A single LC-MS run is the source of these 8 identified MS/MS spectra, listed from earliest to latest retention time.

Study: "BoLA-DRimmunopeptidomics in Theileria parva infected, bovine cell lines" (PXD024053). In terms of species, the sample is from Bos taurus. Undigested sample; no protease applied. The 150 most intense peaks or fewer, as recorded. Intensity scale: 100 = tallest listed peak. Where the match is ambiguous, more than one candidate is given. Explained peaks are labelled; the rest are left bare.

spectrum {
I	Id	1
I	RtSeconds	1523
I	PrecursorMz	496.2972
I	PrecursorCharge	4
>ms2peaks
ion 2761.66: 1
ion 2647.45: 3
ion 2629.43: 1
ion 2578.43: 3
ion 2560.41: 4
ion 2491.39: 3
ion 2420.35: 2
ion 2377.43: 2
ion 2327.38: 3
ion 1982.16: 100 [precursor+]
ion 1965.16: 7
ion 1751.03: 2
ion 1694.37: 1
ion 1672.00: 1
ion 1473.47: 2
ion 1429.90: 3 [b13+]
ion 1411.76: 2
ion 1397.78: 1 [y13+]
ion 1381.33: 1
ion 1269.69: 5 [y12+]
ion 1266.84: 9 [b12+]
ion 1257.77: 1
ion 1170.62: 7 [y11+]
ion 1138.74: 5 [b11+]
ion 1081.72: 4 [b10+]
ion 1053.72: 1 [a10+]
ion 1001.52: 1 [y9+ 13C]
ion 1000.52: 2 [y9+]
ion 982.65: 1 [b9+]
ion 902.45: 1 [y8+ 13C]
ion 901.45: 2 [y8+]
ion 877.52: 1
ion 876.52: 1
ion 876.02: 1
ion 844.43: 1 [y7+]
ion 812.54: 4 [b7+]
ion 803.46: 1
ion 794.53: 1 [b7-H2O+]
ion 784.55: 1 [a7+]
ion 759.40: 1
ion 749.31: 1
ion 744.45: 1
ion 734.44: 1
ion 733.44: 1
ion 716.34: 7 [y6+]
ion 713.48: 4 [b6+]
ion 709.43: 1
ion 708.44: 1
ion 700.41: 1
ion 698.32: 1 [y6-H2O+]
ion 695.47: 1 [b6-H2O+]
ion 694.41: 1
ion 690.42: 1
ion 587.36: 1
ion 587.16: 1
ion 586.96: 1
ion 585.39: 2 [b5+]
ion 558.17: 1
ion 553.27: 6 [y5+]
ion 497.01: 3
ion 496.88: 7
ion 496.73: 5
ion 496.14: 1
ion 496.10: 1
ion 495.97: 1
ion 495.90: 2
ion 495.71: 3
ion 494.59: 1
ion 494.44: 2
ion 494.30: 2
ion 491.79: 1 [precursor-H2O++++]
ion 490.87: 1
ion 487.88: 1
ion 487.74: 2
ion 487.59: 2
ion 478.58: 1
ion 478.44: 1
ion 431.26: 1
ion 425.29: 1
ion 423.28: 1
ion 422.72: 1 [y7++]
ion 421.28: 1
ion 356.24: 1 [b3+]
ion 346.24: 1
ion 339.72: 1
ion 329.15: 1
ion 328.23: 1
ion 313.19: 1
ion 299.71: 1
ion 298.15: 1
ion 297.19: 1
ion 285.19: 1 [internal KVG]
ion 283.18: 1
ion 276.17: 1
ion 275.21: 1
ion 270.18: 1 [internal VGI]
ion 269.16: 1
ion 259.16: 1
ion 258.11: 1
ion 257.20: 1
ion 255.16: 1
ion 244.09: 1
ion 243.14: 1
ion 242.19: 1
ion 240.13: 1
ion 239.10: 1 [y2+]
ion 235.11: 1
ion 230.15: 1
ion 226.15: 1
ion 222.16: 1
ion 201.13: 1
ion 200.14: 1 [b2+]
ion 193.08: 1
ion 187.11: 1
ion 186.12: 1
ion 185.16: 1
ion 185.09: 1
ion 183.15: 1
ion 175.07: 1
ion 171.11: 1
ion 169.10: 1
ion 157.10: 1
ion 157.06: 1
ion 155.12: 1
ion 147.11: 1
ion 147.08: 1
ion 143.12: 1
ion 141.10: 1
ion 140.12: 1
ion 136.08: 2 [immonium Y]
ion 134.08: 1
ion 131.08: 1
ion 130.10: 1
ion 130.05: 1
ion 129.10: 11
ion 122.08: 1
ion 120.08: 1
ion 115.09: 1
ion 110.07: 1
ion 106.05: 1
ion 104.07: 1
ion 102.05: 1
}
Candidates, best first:
* AKRTKKVGIVGKYGTRYG - 90%
PTMs: none; Precursor mass error: +0.6 ppm; Bond coverage: 11 of 17; Precursor neutral mass: 1981.160 Da

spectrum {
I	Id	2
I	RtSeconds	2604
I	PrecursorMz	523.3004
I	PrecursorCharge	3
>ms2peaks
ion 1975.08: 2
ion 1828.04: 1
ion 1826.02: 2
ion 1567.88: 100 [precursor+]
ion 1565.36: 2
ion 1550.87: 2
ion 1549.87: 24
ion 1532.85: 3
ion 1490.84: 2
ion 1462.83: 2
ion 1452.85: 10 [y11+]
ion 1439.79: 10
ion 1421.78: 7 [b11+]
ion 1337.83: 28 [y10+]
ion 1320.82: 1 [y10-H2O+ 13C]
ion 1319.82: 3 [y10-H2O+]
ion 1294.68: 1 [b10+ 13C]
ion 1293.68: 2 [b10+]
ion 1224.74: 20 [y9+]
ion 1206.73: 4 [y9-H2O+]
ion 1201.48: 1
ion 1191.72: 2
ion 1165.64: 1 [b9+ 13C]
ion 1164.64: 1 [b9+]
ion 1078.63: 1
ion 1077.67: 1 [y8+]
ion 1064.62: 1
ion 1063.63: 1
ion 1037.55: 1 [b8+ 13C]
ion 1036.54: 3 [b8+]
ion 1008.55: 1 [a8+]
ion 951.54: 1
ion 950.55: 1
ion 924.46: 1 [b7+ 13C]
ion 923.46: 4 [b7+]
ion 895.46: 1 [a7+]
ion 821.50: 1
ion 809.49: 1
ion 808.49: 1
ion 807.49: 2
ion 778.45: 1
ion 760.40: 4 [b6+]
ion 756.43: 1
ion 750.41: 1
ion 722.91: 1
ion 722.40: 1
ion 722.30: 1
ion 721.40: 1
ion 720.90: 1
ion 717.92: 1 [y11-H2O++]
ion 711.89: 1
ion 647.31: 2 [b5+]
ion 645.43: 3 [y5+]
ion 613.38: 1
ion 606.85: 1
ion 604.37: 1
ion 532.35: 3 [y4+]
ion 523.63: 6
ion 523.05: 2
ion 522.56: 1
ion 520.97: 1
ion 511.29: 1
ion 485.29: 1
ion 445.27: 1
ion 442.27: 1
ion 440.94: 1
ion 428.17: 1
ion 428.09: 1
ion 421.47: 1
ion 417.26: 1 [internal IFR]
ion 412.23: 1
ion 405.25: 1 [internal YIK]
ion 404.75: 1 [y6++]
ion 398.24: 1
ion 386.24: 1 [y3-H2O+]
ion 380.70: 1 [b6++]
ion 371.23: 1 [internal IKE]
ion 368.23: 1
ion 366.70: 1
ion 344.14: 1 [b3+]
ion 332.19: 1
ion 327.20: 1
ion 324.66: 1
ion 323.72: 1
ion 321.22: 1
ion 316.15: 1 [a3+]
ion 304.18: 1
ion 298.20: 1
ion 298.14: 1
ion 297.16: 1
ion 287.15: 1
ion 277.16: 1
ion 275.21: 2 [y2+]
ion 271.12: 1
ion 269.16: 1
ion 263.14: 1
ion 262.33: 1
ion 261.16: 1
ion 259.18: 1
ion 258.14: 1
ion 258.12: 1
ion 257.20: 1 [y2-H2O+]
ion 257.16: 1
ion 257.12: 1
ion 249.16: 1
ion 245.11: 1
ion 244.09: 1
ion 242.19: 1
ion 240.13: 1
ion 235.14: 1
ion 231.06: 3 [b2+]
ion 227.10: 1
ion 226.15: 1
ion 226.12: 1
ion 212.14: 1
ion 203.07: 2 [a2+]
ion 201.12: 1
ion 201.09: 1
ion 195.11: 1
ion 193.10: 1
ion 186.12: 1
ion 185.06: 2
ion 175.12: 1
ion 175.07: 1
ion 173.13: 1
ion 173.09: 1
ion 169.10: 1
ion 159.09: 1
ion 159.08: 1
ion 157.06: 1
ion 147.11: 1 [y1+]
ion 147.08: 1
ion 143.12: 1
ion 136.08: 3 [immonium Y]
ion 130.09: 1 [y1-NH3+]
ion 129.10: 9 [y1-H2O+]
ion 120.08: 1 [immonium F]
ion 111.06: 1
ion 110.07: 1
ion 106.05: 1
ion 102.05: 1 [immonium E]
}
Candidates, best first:
* DDIFRIYIKEKK - 99%
PTMs: none; Precursor mass error: +1.5 ppm; Bond coverage: 11 of 11; Protein: Sequestosome 1 (SQSTM1, A0A3Q1LVE4); Protein positions: 92-103; Precursor neutral mass: 1566.879 Da

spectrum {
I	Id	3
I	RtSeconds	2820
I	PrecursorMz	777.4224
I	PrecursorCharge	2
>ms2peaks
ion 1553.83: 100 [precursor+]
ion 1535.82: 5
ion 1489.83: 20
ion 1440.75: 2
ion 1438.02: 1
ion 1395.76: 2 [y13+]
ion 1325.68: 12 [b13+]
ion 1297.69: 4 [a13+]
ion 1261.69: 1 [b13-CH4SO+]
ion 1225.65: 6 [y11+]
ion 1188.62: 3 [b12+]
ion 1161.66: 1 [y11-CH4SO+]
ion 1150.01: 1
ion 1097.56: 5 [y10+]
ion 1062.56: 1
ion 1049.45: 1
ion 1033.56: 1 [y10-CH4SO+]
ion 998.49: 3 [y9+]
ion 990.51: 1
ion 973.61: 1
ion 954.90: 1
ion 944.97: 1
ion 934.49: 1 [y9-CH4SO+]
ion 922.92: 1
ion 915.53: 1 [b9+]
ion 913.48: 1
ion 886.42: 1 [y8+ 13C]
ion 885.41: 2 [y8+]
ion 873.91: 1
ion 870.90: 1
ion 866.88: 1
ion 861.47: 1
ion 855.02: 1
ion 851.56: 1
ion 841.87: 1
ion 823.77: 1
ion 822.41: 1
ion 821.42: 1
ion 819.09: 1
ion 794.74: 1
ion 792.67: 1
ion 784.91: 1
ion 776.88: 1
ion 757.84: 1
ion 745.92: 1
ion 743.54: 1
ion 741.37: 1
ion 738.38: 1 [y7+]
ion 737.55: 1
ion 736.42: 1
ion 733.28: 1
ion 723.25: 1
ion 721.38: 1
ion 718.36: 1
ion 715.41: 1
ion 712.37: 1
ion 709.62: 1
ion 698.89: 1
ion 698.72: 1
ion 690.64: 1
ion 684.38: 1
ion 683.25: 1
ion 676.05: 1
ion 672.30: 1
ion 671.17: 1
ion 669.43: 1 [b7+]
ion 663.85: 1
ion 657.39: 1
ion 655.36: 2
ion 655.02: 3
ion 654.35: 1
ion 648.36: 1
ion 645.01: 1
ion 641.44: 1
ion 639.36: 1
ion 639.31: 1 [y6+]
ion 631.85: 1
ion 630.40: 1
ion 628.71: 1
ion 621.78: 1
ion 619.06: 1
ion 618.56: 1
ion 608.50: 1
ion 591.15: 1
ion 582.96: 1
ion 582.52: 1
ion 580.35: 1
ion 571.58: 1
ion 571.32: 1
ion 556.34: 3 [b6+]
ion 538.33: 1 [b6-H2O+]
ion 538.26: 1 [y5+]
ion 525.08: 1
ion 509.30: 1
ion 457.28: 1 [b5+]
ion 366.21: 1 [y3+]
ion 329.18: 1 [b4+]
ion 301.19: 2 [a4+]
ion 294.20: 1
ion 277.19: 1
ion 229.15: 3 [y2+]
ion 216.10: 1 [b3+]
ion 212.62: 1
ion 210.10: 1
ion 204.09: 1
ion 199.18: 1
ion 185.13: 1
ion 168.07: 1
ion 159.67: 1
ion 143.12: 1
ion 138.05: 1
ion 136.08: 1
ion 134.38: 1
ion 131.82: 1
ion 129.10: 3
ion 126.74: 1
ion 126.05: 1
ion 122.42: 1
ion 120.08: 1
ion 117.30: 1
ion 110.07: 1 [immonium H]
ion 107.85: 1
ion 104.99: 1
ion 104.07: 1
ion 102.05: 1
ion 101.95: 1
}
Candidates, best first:
* SAGIKVIM[+15.9949]VTGDHPI - 99%
PTMs: oxidation on M8; Precursor mass error: +1.2 ppm; Bond coverage: 11 of 14; Precursor neutral mass: 1552.830 Da

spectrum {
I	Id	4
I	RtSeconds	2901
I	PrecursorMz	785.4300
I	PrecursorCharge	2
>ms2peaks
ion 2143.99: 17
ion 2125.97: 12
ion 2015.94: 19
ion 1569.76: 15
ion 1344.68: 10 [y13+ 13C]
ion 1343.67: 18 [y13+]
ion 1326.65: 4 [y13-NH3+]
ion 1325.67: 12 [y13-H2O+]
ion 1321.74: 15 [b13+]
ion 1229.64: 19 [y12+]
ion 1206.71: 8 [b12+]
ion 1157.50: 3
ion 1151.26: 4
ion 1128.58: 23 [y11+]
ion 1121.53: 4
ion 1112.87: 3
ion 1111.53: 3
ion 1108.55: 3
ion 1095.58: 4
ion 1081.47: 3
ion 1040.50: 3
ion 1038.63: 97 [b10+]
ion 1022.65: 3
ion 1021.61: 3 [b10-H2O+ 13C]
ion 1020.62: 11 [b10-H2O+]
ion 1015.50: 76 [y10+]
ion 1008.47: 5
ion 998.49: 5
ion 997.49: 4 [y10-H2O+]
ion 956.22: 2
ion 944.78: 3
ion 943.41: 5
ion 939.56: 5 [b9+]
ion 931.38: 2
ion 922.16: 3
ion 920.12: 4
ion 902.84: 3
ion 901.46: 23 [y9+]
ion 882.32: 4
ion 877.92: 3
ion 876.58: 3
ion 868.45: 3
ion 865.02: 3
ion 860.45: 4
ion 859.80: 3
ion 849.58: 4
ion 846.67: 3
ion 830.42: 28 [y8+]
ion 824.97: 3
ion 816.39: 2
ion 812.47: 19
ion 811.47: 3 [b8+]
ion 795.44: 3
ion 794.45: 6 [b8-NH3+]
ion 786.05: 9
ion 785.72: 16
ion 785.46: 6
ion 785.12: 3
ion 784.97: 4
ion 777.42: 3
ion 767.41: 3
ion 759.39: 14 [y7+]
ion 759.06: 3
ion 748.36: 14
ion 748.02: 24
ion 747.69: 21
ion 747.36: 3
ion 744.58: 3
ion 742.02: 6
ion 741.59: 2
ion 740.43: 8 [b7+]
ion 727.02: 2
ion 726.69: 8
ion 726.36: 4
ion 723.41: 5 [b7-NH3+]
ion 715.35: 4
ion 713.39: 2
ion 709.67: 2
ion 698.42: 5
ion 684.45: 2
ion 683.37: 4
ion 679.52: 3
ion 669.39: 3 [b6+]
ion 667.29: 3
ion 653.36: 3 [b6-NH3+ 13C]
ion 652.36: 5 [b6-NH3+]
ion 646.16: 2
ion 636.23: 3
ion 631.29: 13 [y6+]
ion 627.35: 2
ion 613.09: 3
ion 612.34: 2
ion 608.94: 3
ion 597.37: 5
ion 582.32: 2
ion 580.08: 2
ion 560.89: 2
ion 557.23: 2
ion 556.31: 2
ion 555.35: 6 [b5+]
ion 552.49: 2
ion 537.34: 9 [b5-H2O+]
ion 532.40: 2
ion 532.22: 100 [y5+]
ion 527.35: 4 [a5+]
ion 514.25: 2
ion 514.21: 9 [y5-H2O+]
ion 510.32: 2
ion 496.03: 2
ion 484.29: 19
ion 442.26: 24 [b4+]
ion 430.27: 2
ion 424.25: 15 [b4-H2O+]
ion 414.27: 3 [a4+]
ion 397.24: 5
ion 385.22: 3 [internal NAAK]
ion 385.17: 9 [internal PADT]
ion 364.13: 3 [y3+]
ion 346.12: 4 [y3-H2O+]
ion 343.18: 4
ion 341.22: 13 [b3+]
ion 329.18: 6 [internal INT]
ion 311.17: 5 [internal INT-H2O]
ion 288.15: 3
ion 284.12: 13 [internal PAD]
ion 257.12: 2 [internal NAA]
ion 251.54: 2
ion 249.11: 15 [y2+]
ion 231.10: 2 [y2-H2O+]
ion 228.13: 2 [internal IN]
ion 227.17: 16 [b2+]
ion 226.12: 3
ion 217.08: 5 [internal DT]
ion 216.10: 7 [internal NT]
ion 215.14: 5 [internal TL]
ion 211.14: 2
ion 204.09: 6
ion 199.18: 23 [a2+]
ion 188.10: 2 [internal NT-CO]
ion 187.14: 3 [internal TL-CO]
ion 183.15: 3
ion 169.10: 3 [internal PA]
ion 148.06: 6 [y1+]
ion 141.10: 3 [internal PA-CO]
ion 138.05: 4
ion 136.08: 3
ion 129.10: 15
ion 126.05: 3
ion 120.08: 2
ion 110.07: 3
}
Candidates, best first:
* LINTLNAAKVPADTE - 99%
PTMs: none; Precursor mass error: +2.8 ppm; Bond coverage: 12 of 14; Protein: Triosephosphate isomerase (TPI1, Q5E956); Protein positions: 25-39; Precursor neutral mass: 1568.845 Da

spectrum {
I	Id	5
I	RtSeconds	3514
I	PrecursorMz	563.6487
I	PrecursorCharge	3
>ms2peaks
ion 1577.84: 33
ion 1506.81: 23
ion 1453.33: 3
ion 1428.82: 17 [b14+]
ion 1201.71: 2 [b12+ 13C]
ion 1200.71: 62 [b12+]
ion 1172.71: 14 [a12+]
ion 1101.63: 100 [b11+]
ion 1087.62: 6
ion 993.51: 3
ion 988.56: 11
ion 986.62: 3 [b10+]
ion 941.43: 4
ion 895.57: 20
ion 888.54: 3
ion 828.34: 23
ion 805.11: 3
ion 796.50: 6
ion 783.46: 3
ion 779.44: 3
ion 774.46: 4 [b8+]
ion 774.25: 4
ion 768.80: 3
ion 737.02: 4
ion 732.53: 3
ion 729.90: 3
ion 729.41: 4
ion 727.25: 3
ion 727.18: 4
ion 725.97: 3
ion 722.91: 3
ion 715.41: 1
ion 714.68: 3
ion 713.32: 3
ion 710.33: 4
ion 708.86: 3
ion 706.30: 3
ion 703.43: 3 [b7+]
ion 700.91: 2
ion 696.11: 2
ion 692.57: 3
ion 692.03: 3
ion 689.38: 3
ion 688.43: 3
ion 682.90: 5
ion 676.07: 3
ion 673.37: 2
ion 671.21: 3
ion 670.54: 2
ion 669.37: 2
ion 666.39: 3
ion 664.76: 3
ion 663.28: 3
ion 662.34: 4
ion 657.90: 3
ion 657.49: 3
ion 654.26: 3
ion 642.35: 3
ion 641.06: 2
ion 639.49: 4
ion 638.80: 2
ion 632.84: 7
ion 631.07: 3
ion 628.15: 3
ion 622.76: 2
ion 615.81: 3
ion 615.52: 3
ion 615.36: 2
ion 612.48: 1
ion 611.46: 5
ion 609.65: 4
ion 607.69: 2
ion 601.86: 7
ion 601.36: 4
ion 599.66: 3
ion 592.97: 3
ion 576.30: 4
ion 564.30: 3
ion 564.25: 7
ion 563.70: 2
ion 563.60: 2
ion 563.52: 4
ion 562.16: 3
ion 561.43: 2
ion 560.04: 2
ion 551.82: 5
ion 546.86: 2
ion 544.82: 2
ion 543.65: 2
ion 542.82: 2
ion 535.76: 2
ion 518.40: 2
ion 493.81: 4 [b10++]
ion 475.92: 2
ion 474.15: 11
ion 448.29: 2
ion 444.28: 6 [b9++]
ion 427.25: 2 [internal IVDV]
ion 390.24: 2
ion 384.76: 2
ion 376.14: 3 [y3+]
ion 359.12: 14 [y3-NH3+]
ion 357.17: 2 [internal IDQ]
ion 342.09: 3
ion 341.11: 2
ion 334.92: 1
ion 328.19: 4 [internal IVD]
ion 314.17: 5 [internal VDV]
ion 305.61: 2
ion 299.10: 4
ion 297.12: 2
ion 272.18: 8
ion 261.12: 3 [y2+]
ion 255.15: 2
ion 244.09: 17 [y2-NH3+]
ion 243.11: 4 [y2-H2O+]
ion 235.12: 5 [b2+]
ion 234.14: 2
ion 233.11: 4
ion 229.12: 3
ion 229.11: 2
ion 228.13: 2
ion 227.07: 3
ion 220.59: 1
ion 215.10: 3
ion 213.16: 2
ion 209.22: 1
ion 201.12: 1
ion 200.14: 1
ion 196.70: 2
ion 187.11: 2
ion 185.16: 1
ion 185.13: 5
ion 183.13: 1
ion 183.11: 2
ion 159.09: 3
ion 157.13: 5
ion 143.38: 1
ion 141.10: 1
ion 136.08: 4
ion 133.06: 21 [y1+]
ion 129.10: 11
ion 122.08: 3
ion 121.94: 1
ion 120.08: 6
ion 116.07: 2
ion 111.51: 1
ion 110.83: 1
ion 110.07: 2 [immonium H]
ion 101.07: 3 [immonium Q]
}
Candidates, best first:
* PHAGKLVAIVDVIDQN - 99%
PTMs: none; Precursor mass error: -0.9 ppm; Bond coverage: 10 of 15; Protein: Large ribosomal subunit protein eL14 (RPL14, Q3T0U2); Protein positions: 19-34; Precursor neutral mass: 1687.924 Da

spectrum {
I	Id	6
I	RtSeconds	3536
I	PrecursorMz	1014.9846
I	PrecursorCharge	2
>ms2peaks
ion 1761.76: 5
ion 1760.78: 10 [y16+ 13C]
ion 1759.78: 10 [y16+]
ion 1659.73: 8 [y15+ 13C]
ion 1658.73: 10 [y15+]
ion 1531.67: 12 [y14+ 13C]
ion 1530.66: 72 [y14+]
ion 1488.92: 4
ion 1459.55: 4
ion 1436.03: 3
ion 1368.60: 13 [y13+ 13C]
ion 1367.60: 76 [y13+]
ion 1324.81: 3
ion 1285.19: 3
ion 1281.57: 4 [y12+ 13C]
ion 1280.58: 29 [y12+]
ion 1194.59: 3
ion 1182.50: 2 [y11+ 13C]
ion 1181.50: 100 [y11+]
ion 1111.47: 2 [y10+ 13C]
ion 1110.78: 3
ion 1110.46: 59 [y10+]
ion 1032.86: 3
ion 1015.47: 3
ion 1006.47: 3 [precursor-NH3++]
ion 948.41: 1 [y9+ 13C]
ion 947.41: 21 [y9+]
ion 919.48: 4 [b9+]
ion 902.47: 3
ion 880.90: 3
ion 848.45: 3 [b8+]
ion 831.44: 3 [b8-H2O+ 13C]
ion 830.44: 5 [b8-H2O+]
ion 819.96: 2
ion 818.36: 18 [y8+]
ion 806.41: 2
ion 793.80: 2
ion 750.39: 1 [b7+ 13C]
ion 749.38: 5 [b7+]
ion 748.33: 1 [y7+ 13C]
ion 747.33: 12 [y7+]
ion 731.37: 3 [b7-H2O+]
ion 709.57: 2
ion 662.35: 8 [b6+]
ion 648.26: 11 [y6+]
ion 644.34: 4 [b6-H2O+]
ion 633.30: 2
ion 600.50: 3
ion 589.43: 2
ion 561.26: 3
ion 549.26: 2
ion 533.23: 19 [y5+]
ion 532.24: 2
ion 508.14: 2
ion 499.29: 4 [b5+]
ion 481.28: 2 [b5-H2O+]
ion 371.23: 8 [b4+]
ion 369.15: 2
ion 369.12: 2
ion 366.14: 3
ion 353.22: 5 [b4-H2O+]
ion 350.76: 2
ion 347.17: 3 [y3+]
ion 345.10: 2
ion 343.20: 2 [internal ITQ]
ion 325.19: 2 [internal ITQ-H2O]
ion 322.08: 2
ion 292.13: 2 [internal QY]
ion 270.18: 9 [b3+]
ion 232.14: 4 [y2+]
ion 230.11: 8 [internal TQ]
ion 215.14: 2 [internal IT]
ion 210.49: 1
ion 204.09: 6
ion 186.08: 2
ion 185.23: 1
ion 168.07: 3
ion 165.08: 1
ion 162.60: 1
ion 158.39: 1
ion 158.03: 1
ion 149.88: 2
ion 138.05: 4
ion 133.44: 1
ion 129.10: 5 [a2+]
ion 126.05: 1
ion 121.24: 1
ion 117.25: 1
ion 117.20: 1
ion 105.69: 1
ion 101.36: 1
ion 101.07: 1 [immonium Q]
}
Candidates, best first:
* GVITQYSVAYEAVDGEDRG - 99%
PTMs: none; Precursor mass error: +5.4 ppm; Bond coverage: 14 of 18; Protein: Receptor-type tyrosine-protein phosphatase F (PTPRF, A7MBJ4); Protein positions: 637-655; Precursor neutral mass: 2027.955 Da

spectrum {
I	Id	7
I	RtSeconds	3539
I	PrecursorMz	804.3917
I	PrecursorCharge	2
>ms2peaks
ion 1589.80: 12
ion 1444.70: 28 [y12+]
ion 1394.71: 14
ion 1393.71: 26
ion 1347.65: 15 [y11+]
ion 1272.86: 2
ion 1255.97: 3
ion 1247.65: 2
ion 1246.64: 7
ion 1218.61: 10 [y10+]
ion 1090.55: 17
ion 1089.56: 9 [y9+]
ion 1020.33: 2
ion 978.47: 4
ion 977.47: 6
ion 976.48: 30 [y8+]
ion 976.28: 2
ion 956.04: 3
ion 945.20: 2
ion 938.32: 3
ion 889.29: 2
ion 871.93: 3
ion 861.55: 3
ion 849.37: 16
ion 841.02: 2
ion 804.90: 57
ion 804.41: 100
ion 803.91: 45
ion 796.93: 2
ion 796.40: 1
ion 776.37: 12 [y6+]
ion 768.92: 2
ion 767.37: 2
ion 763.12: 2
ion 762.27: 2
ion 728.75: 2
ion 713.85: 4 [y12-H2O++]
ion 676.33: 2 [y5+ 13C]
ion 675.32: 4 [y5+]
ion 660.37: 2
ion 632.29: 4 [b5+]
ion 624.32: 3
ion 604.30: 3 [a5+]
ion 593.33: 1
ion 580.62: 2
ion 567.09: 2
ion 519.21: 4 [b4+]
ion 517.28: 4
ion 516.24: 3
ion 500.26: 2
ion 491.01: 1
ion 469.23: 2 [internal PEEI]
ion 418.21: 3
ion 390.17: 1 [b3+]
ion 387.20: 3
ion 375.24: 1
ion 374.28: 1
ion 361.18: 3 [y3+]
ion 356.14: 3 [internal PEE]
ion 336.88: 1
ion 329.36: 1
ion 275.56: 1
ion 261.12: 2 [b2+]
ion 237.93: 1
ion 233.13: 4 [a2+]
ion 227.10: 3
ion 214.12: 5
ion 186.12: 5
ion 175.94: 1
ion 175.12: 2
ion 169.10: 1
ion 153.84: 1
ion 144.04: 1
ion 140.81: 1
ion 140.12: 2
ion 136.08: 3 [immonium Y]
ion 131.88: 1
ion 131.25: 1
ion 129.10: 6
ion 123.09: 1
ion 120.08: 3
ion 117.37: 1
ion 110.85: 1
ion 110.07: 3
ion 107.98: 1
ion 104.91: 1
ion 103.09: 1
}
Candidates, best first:
* YPEEISLTWQREG - 99%
PTMs: none; Precursor mass error: +3.8 ppm; Bond coverage: 8 of 12; Precursor neutral mass: 1606.769 Da
Another precursor seems to contribute: NVFGVIKGFEEPDR [z=2] - y1+ 175.12, b2+ 214.12, y3+ 387.20, b4+ 418.21, y4+ 516.24, b5+ 517.28, y7+ 849.37, y8+ 977.47, y9+ 1090.55, y11+ 1246.64, y12+ 1393.71

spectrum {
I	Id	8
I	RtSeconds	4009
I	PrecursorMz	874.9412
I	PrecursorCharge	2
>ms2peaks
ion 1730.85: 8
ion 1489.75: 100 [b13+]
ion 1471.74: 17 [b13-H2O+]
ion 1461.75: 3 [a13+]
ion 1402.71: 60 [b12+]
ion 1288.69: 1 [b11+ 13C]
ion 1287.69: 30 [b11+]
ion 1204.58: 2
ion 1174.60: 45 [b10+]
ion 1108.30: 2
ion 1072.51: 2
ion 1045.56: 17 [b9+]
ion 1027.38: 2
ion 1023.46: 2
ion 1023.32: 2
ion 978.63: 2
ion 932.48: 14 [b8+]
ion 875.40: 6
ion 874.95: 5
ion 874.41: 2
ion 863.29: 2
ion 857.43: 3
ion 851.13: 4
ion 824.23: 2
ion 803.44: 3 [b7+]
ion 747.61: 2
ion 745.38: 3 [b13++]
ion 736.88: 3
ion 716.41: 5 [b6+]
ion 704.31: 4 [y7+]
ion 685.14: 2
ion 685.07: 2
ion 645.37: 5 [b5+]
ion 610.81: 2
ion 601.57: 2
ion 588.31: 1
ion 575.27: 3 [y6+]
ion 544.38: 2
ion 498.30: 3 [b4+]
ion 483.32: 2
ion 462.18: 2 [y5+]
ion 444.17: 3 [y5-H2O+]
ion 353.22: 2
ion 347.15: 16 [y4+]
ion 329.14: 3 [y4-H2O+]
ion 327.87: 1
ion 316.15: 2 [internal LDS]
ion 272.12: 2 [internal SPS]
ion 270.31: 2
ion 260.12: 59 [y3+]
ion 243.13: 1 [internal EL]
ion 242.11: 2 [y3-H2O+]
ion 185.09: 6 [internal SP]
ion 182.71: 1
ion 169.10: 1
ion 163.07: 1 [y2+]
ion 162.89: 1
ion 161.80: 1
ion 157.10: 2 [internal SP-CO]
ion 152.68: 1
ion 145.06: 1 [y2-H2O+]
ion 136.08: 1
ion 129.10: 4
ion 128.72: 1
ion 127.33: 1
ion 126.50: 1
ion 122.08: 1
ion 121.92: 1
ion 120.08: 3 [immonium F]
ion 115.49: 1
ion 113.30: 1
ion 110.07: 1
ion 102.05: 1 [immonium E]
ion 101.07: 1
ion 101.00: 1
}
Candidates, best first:
* LDRIFASELELDSPSG - 99%
PTMs: none; Precursor mass error: +2.9 ppm; Bond coverage: 11 of 15; Protein: Ubiquitin like modifier activating enzyme 7 (UBA7, F6Q4D3); Protein positions: 763-778; Precursor neutral mass: 1747.868 Da